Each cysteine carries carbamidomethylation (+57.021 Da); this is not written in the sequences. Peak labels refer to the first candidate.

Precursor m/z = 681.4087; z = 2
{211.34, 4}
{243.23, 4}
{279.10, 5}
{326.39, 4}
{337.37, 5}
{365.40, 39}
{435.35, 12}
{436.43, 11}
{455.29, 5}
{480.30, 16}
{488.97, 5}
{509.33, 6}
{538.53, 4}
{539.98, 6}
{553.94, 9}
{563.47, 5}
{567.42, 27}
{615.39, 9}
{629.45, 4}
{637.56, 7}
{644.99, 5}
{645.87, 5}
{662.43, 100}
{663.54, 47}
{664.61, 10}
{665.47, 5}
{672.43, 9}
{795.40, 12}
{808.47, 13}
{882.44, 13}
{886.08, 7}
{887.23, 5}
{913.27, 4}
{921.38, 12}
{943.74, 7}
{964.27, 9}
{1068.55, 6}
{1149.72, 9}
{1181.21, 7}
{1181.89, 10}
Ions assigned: 365.40 y3 | 480.30 y4 | 567.42 y5 | 808.47 y7 | 921.38 y8 | 1149.72 y10 | 795.40 b7 | 882.44 b8 | 1068.55 b10 | 1181.89 b11 | 672.43 parent-H2O^2
Best match: VLEVLQLSDALR(+6.02)
Confidence in the match: secure, 99%
Modifications: a heavy SILAC label on R12
Calculated monoisotopic mass: 1360.8021 Da
Backbone bonds with an ion: 8 of 11
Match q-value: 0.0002

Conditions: Derived from Mus musculus. Sample details: strain: TtT/GF; material: cultured cells; silac mix: vehicle (light) and TGFβ (heavy); fraction: fraction 3. enzyme=trypsin. These spectra were measured on LTQ Orbitrap. Fragments were measured at unit resolution, so match them within 0.5 m/z.